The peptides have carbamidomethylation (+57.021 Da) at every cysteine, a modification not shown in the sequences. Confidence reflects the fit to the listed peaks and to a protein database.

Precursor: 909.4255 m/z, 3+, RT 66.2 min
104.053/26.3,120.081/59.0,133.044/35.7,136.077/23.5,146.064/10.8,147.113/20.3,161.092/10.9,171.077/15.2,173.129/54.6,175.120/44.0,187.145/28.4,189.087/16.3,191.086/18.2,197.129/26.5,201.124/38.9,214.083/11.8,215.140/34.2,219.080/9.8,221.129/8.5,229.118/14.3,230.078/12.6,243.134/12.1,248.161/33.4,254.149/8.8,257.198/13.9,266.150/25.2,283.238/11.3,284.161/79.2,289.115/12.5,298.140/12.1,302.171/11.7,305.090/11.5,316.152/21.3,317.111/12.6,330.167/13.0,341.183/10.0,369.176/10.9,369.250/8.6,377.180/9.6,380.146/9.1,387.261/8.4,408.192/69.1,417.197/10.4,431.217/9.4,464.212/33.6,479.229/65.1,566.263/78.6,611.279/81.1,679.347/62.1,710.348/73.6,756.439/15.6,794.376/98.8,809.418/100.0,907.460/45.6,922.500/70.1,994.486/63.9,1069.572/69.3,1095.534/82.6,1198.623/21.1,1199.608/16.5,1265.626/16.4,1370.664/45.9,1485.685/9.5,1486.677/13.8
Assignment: LTSIEYDTFSGCSGLTSIDLSACTK [secure, 99%]
Monoisotopic mass: 2725.2463 Da; Bond coverage: 13 of 24; Measured neutral mass: 2725.255 Da; Residues the ladder does not order: L1-T2, I4-S13, G14-L15
Annotation:
120.081	imm(F)
133.044	imm(C(cam))
136.077	imm(Y)
147.113	y1
161.092	TS-CO internal
171.077	TS-H2O internal
173.129	SI-CO internal
187.145	a2
189.087	TS internal
197.129	b2-H2O
201.124	SI internal
215.140	b2
229.118	ID internal
243.134	IE internal
248.161	y2
284.161	b3-H2O
298.140	SID-H2O internal
302.171	b3
305.090	SGC internal
316.152	SID internal
330.167	SIE internal
380.146	YDT internal
408.192	y3
417.197	TSID internal
431.217	TSIE internal
479.229	y4
566.263	y5
679.347	y6
794.376	y7
907.460	y8
994.486	y9
1095.534	y10
1265.626	y12
Likely co-fragmented peptide: MSNDGDEFIVVFSSDR (2+), giving y1 175.120, b2 219.080, y3 377.180, y4 464.212, y5 611.279, y6 710.348, y7 809.418, y8 922.500, y9 1069.572, y12 1370.664, y13 1485.685

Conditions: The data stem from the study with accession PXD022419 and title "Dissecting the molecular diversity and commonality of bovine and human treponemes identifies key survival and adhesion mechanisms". Enzyme used for proteolysis: trypsin. Acquired on Q Exactive.